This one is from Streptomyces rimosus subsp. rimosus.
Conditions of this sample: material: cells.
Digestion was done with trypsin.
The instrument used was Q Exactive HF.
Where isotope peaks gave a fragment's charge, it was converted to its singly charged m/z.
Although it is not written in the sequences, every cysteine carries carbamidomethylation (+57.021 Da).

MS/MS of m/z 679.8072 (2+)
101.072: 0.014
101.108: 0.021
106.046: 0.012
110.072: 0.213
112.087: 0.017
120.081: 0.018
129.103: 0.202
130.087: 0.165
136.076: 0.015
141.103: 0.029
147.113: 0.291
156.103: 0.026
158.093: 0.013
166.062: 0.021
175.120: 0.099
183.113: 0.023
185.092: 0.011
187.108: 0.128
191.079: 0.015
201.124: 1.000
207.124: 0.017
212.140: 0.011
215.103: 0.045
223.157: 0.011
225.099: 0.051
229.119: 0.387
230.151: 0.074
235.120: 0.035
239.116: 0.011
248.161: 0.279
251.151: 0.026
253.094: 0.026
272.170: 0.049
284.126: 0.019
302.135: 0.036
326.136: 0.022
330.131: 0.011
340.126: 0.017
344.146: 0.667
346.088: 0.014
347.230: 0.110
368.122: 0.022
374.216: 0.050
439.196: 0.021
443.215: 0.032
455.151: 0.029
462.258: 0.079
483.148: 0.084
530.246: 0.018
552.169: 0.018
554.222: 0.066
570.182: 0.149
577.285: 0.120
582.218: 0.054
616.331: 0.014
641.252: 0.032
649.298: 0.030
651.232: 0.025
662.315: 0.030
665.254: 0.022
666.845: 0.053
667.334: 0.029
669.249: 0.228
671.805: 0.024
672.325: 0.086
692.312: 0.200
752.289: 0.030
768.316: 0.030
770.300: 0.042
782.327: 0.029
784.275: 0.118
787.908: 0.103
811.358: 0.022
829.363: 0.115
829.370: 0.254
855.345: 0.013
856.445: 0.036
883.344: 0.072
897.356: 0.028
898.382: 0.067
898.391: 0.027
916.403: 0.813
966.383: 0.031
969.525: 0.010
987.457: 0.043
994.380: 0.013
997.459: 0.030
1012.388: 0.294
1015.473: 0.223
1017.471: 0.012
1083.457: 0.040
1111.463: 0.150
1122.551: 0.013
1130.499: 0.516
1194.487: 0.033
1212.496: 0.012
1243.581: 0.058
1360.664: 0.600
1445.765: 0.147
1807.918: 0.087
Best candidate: DIDVSHDDDVTK, probability 99%
Modifications: none
Formula: C55H87N15O25
Calculated mass: 1357.5998 Da
Matched intensity: 70%
Protein: Multifunctional 2-oxoglutarate metabolism enzyme (kgd, A0ABY3YYC2)
Annotation: imm(K) (101.108) | imm(H) (110.072) | y1-H2O (129.103) | y1-NH3 (130.087) | y1 (147.113) | internal-VS (187.108) | a2 (201.124) | internal-DV (215.103) | internal-SH (225.099) | b2 (229.119) | y2-H2O (230.151) | y2 (248.161) | internal-HD (253.094) | internal-DVS-H2O (284.126) | internal-DVS (302.135) | b3-H2O (326.136) | internal-DDV (330.131) | internal-SHD (340.126) | b3 (344.146) | internal-DDD (346.088) | y3 (347.230) | internal-HDD (368.122) | internal-DVSH (439.196) | b4 (443.215) | internal-SHDD (455.151) | y4 (462.258) | internal-HDDD (483.148) | b5 (530.246) | y5 (577.285) | b6-H2O (649.298) | y6 (692.312) | b7 (782.327) | y7-H2O (811.358) | y7 (829.370) | b8 (897.356) | y8-H2O (898.391) | y8 (916.403) | b9-H2O (994.380) | y9-H2O (997.459) | b9 (1012.388) | y9 (1015.473) | a10 (1083.457) | b10 (1111.463) | y10 (1130.499) | b11-H2O (1194.487) | b11 (1212.496) | y11 (1243.581)